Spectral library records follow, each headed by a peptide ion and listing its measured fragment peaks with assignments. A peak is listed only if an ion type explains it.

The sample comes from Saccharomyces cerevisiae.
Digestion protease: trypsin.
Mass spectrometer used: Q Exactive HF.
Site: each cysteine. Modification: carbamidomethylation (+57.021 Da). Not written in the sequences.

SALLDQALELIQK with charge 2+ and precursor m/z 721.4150
101.07 103 immonium Q
129.10 283 y1-H2O
131.08 473 a2
147.11 84 y1
157.13 247 int AL-CO
159.08 750 b2
185.13 131 int AL
215.14 121 int LE-CO
242.15 240 int IQ
243.13 405 int LE
254.15 89 b3-H2O
257.16 315 y2-H2O
258.14 595 y2-NH3
272.16 999 b3
275.17 226 y2
314.17 380 int ALE
315.13 387 int DQA
356.22 225 int LEL
388.26 296 y3
427.25 248 int ALEL
428.21 282 int LDQA
501.34 327 y4
630.38 130 y5
743.46 77 y6
814.50 106 y7
1057.59 94 y9
Posterior probability: 0.99

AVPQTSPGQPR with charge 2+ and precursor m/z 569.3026
143.12 277 a2
157.10 312 int SP-CO
175.12 80 y1
185.09 236 int SP
198.12 191 int PQ-CO
226.12 557 int PQ
255.14 110 y2-NH3
272.17 206 y2
277.66 73 y5++
283.14 98 int PGQ
327.17 59 int PQT
426.72 64 y8-H2O++
537.28 60 y5-NH3
554.30 573 y5
641.33 444 y6
742.38 999 y7
853.41 78 y8-NH3
870.44 268 y8
Posterior probability: 0.99

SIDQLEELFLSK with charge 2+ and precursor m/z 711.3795
120.08 232 immonium F
129.10 80 y1-H2O
147.11 76 y1
173.13 999 a2
201.12 327 b2
215.14 44 int LE-CO
229.12 41 int ID
234.14 202 y2
243.13 143 int LE
244.09 209 int DQ
259.09 71 int EE
316.15 54 b3
347.23 74 y3
354.16 129 int LEE-H2O
357.18 53 int IDQ
372.18 158 int LEE
494.30 78 y4
607.38 53 y5
Posterior probability: 0.99

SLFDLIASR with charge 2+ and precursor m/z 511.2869
86.10 459 immonium L/I
120.08 557 immonium F
158.09 39 y1-NH3
173.13 999 a2
201.12 181 b2
229.12 22 int DL
245.12 29 y2-NH3
262.15 60 y2
263.10 116 int FD
316.16 24 y3-NH3
333.19 139 y3
342.20 28 int DLI
348.19 20 b3
376.19 64 int LFD
446.27 208 y4
559.36 358 y5
674.38 220 y6
821.45 170 y7
Posterior probability: 0.99

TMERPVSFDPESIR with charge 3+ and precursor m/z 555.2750
120.08 653 immonium F
205.10 179 a2
233.10 171 b2
301.17 146 y5++
314.13 55 int PES
375.23 317 y3
504.28 225 y4
518.24 111 b4
601.33 999 y5
716.36 116 y6
801.39 144 b7
1063.49 69 b9
Posterior probability: 0.99